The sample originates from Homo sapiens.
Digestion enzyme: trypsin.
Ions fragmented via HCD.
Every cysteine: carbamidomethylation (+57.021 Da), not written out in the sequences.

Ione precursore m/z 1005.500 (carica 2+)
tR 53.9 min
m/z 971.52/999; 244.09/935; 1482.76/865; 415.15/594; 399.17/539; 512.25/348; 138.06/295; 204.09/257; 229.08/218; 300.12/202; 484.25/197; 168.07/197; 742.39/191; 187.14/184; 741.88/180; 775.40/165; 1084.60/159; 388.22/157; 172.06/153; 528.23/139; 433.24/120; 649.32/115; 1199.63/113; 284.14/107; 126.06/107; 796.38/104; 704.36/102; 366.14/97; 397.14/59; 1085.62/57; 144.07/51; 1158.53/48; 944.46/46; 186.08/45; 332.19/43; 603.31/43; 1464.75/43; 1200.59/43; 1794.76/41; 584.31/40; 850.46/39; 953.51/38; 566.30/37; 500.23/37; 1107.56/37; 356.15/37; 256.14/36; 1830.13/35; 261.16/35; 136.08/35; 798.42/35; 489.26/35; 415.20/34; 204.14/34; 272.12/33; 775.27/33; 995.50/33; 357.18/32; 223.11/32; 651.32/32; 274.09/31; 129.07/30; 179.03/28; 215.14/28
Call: [+42.0106]-EGADIPWDIPVATNTPSGK - very strong
Chemical formula: C89H136N22O31 | Monoisotopic mass: 2008.9742 Da | Matched intensity: 70% | Bond coverage: 14 of 18 | Source protein: Sialic acid-binding Ig-like lectin 12 (SIGLEC12, Q96PQ1) | Protein positions: 193-211 | Taxon: Homo sapiens | Observed mass: 2008.985 Da
Peak labels: 204.14 is y2, 388.22 is y4, 489.26 is y5, 603.31 is y6, 704.36 is y7, 775.40 is y8, 971.52 is y10, 1084.60 is y11, 1199.63 is y12, 1482.76 is y14, 741.88 is y14++, 798.42 is y15++, 172.06 is b1, 229.08 is b2, 300.12 is b3, 415.15 is b4, 528.23 is b5, 953.51 is y10-H2O, 1464.75 is y14-H2O, 397.14 is b4-H2O, 144.07 is a1, 272.12 is a3, 129.07 is internal-GA, 244.09 is internal-GAD, 256.14 is internal-PW-CO, 284.14 is internal-PW, 357.18 is internal-GADI, 399.17 is internal-PWD, 415.20 is internal-WDI, 512.25 is internal-DIPW